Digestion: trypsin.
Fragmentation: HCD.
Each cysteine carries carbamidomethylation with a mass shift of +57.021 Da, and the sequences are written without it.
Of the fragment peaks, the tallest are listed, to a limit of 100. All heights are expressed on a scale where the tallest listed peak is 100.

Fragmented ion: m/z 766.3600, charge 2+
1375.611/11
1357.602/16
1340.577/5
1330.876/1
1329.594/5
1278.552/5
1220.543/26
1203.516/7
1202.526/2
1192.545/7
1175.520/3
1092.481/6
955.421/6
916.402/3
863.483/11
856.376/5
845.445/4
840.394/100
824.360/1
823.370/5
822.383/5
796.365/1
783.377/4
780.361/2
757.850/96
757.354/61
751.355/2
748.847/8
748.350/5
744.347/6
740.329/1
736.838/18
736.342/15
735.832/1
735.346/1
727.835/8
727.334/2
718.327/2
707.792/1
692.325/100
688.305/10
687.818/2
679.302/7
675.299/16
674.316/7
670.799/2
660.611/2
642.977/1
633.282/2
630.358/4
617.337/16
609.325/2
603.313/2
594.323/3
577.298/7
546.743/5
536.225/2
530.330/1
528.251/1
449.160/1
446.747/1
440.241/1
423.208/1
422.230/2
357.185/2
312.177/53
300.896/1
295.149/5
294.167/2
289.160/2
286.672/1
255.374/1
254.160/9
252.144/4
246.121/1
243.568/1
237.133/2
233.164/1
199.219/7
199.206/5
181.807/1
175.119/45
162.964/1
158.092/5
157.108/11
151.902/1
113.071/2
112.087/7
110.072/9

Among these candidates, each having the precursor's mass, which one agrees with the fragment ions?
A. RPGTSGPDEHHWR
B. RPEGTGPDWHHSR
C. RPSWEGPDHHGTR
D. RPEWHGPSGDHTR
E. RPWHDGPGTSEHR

The answer is E, RPWHDGPGTSEHR. Matches (b and y ions) = 7 for A, 9 for B, 7 for C, 8 for D and 18 for E.

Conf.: 0.99
Peak labels: 110.072: immonium H | 112.087: immonium R-NH3 | 157.108: y1-H2O | 158.092: y1-NH3 | 175.119: y1 | 237.133: b2-NH3 | 254.160: b2 | 294.167: y2-H2O | 295.149: y2-NH3 | 312.177: y2 | 422.230: b3-H2O | 423.208: b3-NH3 | 440.241: b3 | 528.251: y4 | 536.225: internal PWHD | 546.743: y10++ | 577.298: b4 | 674.316: b5-H2O | 675.299: b5-NH3 | 679.302: b12++ | 688.305: y12++ | 692.325: b5 | 757.354: p-H2O++ | 757.850: p-NH3++ | 783.377: y7 | 822.383: y8-H2O | 823.370: y8-NH3 | 840.394: y8 | 955.421: y9 | 1092.481: y10 | 1192.545: a11 | 1202.526: b11-H2O | 1203.516: b11-NH3 | 1220.543: b11 | 1278.552: y11 | 1340.577: b12-NH3 | 1357.602: b12 | 1375.611: y12